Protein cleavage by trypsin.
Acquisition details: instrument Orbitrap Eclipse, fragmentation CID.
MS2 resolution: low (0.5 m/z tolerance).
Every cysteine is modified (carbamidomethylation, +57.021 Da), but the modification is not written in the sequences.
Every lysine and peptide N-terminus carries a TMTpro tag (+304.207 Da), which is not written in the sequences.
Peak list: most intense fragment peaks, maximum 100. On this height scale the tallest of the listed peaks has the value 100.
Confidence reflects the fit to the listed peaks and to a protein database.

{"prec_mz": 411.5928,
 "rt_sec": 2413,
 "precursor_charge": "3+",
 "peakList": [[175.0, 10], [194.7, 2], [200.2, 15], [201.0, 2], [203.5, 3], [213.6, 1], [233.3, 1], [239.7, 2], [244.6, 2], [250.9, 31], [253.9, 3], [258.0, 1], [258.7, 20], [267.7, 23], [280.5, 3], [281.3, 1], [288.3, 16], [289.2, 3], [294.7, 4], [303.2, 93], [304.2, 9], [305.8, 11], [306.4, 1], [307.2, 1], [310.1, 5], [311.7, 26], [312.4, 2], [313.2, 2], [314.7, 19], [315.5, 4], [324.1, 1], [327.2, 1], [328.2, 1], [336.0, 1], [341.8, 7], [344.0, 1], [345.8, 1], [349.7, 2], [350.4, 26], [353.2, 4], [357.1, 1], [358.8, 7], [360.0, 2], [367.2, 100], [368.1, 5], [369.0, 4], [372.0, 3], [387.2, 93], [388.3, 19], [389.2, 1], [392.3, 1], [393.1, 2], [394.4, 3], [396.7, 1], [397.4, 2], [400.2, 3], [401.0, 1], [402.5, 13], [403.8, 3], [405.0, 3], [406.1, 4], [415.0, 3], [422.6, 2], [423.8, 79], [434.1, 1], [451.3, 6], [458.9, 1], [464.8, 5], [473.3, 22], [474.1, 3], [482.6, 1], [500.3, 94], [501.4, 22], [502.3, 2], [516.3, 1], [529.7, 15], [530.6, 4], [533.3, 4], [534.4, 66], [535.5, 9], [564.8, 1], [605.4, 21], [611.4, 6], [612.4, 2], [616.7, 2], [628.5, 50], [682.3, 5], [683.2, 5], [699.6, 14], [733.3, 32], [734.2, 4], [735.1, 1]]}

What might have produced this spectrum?
TQAQIVLR, firm

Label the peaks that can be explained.
- 175.0: y(1)+
- 250.9: y(4)++
- 288.3: y(2)+
- 314.7: y(5)++
- 350.4: y(6)++
- 367.2: b(4)++
- 387.2: y(3)+
- 388.3: y(3)+ isotope
- 423.8: b(5)++
- 473.3: b(6)++
- 500.3: y(4)+
- 501.4: y(4)+ isotope
- 529.7: b(7)++
- 534.4: b(2)+
- 535.5: b(2)+ isotope
- 605.4: b(3)+
- 628.5: y(5)+
- 699.6: y(6)+
- 733.3: b(4)+
- 734.2: b(4)+ isotope

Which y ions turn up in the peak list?
y1, y2, y3, y4, y5 and y6.

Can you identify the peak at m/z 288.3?
It is y(2)+ at m/z 288.3: the last 2 residues (LR), charge 1+.

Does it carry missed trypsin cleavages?
Zero missed sites.